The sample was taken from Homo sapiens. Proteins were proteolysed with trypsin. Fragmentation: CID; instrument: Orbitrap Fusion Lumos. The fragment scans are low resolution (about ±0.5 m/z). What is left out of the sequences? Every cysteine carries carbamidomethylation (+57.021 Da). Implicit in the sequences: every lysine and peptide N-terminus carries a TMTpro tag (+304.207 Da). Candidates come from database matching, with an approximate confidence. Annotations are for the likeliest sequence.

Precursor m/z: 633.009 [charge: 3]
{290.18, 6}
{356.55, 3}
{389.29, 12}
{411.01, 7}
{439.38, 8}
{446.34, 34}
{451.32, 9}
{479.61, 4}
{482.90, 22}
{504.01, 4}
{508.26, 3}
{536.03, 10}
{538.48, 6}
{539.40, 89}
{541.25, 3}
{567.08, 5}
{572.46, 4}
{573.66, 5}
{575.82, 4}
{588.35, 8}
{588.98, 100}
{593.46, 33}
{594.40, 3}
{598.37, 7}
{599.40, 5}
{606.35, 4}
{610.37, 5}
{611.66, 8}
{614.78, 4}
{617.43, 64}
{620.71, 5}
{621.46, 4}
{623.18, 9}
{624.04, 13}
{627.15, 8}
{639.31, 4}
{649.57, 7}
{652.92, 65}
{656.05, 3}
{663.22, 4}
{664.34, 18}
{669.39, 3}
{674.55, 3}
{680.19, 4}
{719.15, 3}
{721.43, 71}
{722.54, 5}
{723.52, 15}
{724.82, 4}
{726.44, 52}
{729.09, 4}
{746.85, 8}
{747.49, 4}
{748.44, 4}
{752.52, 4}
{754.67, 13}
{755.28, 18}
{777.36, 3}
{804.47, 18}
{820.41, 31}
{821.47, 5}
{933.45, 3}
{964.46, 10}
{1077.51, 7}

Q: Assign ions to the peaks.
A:
290.18,y2
389.29,y3
446.34,y4
593.46,y5
664.34,y6
721.43,y7
820.41,y8
411.01,y8²⁺
933.45,y9
639.31,b3
964.46,b6
482.90,b6²⁺
1077.51,b7
539.40,b7²⁺
588.98,b8²⁺
617.43,b9²⁺
652.92,b10²⁺
726.44,b11²⁺
755.28,b12²⁺
804.47,b13²⁺
627.15,precursor-H2O³⁺
594.40,y5 M+1
722.54,y7 M+1
821.47,y8 M+1

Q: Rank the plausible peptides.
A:
1. NGYPDLIVGAFGVDR (99%)

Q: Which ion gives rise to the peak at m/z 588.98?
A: m/z 588.98 is identified as b8²⁺, representing the first 8 residues (NGYPDLIV), charge 2+.